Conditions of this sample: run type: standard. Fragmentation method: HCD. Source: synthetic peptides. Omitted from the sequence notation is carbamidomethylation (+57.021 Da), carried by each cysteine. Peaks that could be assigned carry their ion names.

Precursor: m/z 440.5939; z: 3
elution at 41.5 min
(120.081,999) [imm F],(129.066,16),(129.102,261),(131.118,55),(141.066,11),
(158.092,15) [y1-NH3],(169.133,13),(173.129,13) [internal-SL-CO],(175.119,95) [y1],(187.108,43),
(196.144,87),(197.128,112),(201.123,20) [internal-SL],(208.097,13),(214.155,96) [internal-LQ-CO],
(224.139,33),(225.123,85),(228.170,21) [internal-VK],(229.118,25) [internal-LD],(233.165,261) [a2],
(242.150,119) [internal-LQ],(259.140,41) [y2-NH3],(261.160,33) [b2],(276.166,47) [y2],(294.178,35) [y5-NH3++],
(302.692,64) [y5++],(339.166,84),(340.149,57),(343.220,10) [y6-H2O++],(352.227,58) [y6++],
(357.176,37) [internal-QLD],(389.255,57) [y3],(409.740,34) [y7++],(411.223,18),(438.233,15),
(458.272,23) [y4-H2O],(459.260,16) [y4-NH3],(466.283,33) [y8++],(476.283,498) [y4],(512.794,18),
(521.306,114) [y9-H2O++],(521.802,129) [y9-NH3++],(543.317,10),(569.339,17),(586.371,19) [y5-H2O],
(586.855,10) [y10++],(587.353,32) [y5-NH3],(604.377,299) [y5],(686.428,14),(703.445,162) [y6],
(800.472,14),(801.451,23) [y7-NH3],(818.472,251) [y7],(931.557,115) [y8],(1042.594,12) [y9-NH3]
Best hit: FLQLDVKSLTR
Probability: 99%
Modifications: none
Calculated monoisotopic mass: 1318.7609 Da
Explained intensity: 80%
Backbone bonds with an ion: 10 of 10
Order taken from the database: none